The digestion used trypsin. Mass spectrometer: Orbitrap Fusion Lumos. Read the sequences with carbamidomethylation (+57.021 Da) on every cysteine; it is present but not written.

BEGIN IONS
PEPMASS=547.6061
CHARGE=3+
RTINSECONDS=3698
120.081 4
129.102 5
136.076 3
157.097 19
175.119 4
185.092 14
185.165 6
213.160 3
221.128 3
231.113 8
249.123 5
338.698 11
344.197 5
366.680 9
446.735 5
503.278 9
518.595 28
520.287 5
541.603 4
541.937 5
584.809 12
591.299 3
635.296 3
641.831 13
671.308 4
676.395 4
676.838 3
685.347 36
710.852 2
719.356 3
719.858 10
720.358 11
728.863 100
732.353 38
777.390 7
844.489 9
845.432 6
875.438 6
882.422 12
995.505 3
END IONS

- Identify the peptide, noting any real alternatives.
  SPSSNYITDRPFTR, confident, 99%

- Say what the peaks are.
  120.081 (imm(F)), 136.076 (imm(Y)), 157.097 (a2), 175.119 (y1), 185.092 (b2), 221.128 (internal-FT-CO), 231.113 (internal-FT-H2O), 249.123 (internal-FT), 338.698 (y5 2+), 446.735 (y7 2+), 503.278 (y8 2+), 518.595 (y13 3+), 520.287 (y4), 541.603 (parent-H2O 3+), 541.937 (parent-H2O 3+ M+1), 584.809 (y9 2+), 641.831 (y10 2+), 676.395 (y5), 676.838 (y11-NH3 2+), 685.347 (y11 2+), 719.858 (y12-H2O 2+), 720.358 (y12-H2O 2+ M+1), 728.863 (y12 2+), 777.390 (y13 2+), 875.438 (y7-NH3)